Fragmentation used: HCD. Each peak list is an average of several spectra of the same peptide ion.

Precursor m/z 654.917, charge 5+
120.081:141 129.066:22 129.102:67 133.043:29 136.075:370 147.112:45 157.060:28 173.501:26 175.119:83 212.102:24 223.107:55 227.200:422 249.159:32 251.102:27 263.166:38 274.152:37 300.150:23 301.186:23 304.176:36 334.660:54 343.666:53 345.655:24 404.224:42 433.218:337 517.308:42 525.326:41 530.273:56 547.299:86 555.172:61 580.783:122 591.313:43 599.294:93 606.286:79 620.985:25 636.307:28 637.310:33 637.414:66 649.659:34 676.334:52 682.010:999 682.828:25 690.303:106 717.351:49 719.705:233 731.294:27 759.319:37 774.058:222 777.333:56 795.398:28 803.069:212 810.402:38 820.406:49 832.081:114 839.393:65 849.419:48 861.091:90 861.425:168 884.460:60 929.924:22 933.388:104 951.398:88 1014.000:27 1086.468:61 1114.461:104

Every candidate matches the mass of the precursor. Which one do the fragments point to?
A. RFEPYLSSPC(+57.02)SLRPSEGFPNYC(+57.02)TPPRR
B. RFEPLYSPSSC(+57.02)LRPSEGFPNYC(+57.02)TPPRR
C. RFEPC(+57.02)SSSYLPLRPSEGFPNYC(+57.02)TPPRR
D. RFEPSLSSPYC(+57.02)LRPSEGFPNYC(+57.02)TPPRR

Answer: C (RFEPC(+57.02)SSSYLPLRPSEGFPNYC(+57.02)TPPRR). b and y ions matched in the spectrum: 11 for A, 11 for B, 22 for C and 11 for D.

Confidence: 99%
Peak labels: 120.081: imm. F | 133.043: imm. C(cam) | 136.075: imm. Y | 175.119: y1+ | 212.102: internal-PN | 223.107: internal-SY-CO | 251.102: internal-SY | 263.166: y4++ | 304.176: b2+ | 345.655: b5++ | 433.218: b3+ | 525.326: y4+ | 530.273: b4+ | 580.783: y9++ | 636.307: b16+++ | 649.659: y16+++ | 682.010: y17+++ | 682.828: y11++ | 690.303: b5+ | 719.705: y18+++ | 759.319: b6-H2O+ | 774.058: y19+++ | 777.333: b6+ | 803.069: y20+++ | 832.081: y21+++ | 839.393: y14++ | 861.091: y22+++ | 861.425: y22+++ isotope | 933.388: b8-H2O+ | 951.398: b8+ | 1014.000: y17-NH3++ | 1086.468: a9+ | 1114.461: b9+